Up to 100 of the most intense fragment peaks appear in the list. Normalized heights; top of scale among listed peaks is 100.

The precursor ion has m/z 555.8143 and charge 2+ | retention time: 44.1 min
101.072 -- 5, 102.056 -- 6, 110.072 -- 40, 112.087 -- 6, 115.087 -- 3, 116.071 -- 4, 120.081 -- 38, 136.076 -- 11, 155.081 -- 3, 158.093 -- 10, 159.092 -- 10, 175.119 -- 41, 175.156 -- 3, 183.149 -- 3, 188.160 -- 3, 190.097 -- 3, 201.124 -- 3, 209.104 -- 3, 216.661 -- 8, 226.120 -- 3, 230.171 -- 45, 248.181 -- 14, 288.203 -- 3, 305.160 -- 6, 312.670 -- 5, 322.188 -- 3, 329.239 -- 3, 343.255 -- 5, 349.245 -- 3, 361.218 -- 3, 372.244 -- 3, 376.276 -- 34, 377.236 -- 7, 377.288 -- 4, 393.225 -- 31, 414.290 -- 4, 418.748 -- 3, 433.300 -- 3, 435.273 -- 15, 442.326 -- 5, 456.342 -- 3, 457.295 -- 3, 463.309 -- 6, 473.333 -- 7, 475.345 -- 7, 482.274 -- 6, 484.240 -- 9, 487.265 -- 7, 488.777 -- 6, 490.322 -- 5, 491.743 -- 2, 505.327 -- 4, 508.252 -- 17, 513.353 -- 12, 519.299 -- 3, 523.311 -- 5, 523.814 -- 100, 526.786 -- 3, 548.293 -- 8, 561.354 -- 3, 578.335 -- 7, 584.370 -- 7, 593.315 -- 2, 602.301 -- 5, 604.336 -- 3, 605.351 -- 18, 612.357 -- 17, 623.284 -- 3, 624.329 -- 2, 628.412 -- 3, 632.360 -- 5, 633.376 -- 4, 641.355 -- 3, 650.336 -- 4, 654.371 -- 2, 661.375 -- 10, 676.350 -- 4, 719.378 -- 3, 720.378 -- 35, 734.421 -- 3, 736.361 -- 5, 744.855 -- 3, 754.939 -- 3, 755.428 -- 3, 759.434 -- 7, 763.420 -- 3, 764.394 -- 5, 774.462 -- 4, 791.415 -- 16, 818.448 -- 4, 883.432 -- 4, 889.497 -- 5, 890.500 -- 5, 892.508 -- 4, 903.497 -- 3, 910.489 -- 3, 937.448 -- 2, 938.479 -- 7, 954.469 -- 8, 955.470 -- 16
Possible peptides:
* [TMT6plex]-M[Oxidation]LADFLR, 0.90
Precursor error: +3.1 ppm; Taxon: Rattus norvegicus
Peak annotations: 523.814 = parent-CH4SO^2; 230.171 = cleaved tag; 175.119 = y_1; 120.081 = immonium F; 612.357 = b_4-CH4SO; 435.273 = y_3; 158.093 = y_1-NH3; 112.087 = immonium R-NH3; 676.350 = b_4; 734.421 = y_6; 288.203 = y_2
Further peaks fit a co-eluting peptide: [TMT6plex]-FLDDAFR, 2+, precursor 556.80. Ions: 322.188 = y_2; 393.225 = y_3; 490.322 = b_2; 508.252 = y_4; 605.351 = b_3; 623.284 = y_5; 720.378 = b_4; 736.361 = y_6; 791.415 = b_5; 938.479 = b_6

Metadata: Sample organism: Rattus norvegicus. Recorded for this sample: material: adenohypophysis; multiplexed conditions: negative control and GnRH (gonadorelin) treated. The peptides result from digestion with trypsin. Acquired on Q Exactive HF with HCD.